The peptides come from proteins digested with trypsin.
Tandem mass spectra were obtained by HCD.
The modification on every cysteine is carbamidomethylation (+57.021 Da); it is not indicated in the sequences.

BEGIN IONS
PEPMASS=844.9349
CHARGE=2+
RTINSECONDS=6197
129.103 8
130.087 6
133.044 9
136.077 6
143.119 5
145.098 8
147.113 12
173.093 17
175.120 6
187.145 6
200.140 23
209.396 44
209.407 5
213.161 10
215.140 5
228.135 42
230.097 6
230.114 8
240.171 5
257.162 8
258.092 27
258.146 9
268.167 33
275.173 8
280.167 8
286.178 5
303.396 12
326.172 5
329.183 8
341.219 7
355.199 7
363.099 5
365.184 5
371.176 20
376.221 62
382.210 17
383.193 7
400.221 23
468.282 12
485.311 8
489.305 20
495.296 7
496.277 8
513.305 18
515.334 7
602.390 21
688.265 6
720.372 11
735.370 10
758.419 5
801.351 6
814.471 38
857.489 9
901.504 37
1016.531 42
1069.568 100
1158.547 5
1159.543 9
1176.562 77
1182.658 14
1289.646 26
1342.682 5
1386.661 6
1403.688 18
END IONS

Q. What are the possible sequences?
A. {"ATINLCDSPDLITQK": "high"}

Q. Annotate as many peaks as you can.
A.
- 147.113: y1
- 275.173: y2
- 376.221: y3
- 489.305: y4
- 602.390: y5
- 814.471: y7
- 901.504: y8
- 1016.531: y9
- 1176.562: y10
- 1289.646: y11
- 1403.688: y12
- 173.093: b2
- 286.178: b3
- 400.221: b4
- 513.305: b5
- 129.103: y1-H2O
- 130.087: y1-NH3
- 257.162: y2-H2O
- 258.146: y2-NH3
- 1158.547: y10-H2O
- 1159.543: y10-NH3
- 1386.661: y12-NH3
- 268.167: b3-H2O
- 382.210: b4-H2O
- 383.193: b4-NH3
- 495.296: b5-H2O
- 496.277: b5-NH3
- 145.098: a2
- 485.311: a5
- 187.145: int. TI-CO
- 200.140: int. IN-CO
- 215.140: int. TI
- 228.135: int. IN
- 230.114: int. TQ
- 326.172: int. PDL
- 329.183: int. TIN
- 341.219: int. INL
- 363.099: int. CDS
- 133.044: Imm-C(cam)
Probably co-isolated: YSPCLPDVQDQIVR, charge 2, m/z 845.42; its peaks: y1 175.120, y4 515.334, y6 758.419, y7 857.489, y9 1069.568, y10 1182.658, y11 1342.682